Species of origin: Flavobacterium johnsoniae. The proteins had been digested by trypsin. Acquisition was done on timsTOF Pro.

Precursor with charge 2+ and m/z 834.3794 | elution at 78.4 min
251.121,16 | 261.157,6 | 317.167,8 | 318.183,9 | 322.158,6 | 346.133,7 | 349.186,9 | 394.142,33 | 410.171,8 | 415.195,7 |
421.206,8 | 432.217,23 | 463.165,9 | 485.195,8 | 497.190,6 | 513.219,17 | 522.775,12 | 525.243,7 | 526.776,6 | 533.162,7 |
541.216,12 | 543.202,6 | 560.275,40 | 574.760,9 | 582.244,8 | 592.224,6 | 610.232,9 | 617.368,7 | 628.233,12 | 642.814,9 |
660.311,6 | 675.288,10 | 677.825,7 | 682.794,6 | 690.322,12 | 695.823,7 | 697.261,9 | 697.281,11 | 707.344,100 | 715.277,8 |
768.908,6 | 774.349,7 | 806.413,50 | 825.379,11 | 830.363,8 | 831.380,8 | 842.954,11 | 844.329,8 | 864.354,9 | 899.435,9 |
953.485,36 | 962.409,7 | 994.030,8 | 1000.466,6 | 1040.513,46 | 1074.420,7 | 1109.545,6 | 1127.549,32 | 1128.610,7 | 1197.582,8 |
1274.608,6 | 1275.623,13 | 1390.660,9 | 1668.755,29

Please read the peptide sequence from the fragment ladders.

Neutral mass 1666.744 Da (precursor m/z 834.3794, 2+).

y series, C-terminal residue first, counted from water plus a proton (19.018):
y? 261.157: +242.139 = maybe E + L/I, or K + N; order not shown
y? 318.183: +57.026 = G
y? 432.217: +114.034 = N
y? 560.275: +128.058 = Q
y? 707.344: +147.069 = F
y? 806.413: +99.069 = V
y? 953.485: +147.072 = F
y? 1040.513: +87.028 = S
y? 1127.549: +87.036 = S
y? 1274.608: +147.059 = F
MH+ - last y ion: 393.14 = residues left unassigned

From the N-terminus, the b series, with one proton (1.007) as its origin:
b? 394.142: +393.135 = residues left unassigned
b? 541.216: +147.074 = F
b? 628.233: +87.017 = S
b? 715.277: +87.044 = S

Combined: <gap 393.135>FSSFVFQNG<gap 242.139>. These steps give only the mass of each gap.

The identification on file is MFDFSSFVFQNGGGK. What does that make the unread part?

393.135 = MFD (calculated 393.136)
242.139 = GGK (calculated 242.138)
Total: 1666.745 Da calculated, 1666.744 Da from the precursor.

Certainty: 99%
Fragment assignments: 251.121 a2, 261.157 y3, 318.183 y4, 394.142 b3, 410.171 int(FDF), 415.195 y5-NH3, 421.206 int(SSFV), 432.217 y5, 513.219 a4, 541.216 b4, 560.275 y6, 610.232 b5-H2O, 628.233 b5, 690.322 y7-NH3, 697.261 b6-H2O, 707.344 y7, 715.277 b6, 806.413 y8, 825.379 precursor-H2O^2, 844.329 b7-H2O, 953.485 y9, 1040.513 y10, 1109.545 y11-H2O, 1127.549 y11, 1274.608 y12